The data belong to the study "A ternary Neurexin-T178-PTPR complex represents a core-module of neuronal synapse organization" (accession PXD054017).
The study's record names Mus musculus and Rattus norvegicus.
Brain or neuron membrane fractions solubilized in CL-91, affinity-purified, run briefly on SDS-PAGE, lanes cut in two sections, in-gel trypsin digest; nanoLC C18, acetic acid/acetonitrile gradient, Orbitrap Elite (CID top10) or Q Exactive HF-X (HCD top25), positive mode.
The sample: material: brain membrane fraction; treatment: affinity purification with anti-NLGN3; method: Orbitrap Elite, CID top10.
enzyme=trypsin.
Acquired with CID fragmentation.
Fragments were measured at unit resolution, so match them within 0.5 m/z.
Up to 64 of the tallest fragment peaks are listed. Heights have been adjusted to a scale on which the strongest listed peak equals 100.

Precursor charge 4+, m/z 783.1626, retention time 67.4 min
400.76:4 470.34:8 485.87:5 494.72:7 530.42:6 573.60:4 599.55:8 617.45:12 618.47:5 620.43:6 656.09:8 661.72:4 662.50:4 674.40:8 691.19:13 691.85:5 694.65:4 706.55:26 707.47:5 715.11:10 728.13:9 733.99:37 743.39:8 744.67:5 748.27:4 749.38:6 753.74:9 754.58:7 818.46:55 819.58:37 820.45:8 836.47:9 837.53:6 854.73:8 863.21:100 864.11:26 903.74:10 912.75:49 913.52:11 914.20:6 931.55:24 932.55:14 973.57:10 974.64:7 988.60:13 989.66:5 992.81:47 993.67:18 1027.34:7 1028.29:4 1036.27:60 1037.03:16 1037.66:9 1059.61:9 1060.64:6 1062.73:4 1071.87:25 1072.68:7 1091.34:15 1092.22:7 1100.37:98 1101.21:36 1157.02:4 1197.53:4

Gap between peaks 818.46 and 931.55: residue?
Delta = 113.09; match: leucine or isoleucine (L/I) (residue mass 113.08).

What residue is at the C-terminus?
Arginine (R).

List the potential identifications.
1. RITVFGSGIGASC[+57.0215]VSLLTLSHHSEGLFQR - almost certain, 99%

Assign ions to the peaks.
b4	470.34
b11^2	530.42
b5	617.45
b5+i	618.47
y5	620.43
y11^2 or y17-H2O^3	656.09
b6	674.40
y18^3	691.19
y12^2	706.55
y19^3	715.11
y20^3	733.99
b7-H2O	743.39
y6	749.38
b8	818.46
y7	836.47
y7+i	837.53
y15^2	863.21
y16-H2O^2	903.74
y16^2	912.75
b9	931.55
b9+i	932.55
y8	973.57
y8+i	974.64
b10	988.60
b10+i	989.66
y17^2	992.81
y18^2	1036.27
b11	1059.61
b11+i	1060.64
y19^2	1071.87
y20^2	1100.37
y10	1197.53

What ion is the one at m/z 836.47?
m/z 836.47 is identified as y7, representing the last 7 residues (SEGLFQR), charge 1+.

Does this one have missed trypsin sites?
The peptide has 1, after R1.

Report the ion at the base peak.
For m/z 863.21, the assignment is y15^2: the last 15 residues (SLLTLSHHSEGLFQR), charge 2+.

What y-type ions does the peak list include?
y5, y6, y7, y8, y10, y12, y15, y16, y17, y18, y19 and y20.